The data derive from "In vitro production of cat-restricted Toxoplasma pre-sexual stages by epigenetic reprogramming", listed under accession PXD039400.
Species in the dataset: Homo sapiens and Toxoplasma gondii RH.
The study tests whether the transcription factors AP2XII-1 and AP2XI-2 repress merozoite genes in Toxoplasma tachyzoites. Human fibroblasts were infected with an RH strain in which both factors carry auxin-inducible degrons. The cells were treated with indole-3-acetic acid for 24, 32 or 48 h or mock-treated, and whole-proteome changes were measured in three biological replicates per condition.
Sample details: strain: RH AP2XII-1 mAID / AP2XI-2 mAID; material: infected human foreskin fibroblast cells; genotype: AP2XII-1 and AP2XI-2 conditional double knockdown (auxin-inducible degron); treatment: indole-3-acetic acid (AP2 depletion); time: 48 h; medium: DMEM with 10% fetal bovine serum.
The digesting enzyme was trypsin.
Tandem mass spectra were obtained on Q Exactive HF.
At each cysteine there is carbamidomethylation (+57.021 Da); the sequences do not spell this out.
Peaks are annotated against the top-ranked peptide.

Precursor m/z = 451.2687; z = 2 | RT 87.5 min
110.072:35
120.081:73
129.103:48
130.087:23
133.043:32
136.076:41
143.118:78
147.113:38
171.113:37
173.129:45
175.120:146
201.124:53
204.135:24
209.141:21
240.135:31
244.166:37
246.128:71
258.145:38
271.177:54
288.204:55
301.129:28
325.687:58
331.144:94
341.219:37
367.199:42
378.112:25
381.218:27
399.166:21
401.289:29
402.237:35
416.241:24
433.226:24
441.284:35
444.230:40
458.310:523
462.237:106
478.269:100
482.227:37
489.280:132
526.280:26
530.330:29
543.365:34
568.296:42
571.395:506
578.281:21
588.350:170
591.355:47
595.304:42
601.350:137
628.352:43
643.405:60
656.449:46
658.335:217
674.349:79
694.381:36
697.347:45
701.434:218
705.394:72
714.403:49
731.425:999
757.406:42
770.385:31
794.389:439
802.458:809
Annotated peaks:
| m/z | ion |
|---|---|
| 175.120 | y1 |
| 288.204 | y2 |
| 401.289 | y3 |
| 458.310 | y4 |
| 571.395 | y5 |
| 731.425 | y6 |
| 802.458 | y7 |
| 171.113 | b2 |
| 331.144 | b3 |
| 444.230 | b4 |
| 271.177 | y2-NH3 |
| 441.284 | y4-NH3 |
| 714.403 | y6-NH3 |
| 143.118 | a2 |
| 133.043 | immonium C(cam) |
Top candidate: VACLGILR (near certain)
Theoretical neutral mass: 900.5215 Da; Mass error: +1.5 ppm; Share of listed intensity explained: 53%; Cleavages seen: 7 of 7; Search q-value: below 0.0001; Protein: Putative GCN1 (BN1205_024090, A0A0F7UX84); Residues the ladder does not order: none